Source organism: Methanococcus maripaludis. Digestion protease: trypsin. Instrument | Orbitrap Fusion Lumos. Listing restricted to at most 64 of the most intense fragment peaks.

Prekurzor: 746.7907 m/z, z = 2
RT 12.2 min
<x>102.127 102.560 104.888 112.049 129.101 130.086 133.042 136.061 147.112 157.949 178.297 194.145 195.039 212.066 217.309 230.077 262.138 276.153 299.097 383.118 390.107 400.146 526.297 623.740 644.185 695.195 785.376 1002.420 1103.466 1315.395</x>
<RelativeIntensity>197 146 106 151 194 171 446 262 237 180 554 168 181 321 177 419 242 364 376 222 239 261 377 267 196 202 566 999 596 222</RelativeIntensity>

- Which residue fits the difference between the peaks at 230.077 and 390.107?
  Delta = 160.030; match: cysteine (C) with carbamidomethylation (residue mass 160.031).

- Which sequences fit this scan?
  DNC[Carbamidomethyl]TGC[Carbamidomethyl]GSDHIEK
Confidence: 99%

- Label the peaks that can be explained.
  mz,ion
129.101,y(1)-H2O
130.086,y(1)-NH3
133.042,immonium C(cam)
147.112,y(1)
212.066,b(2)-H2O
230.077,b(2)
276.153,y(2)
390.107,b(3)
526.297,y(4)
623.740,y(11)-NH3^2+
785.376,y(7)
1002.420,y(9)
1103.466,y(10)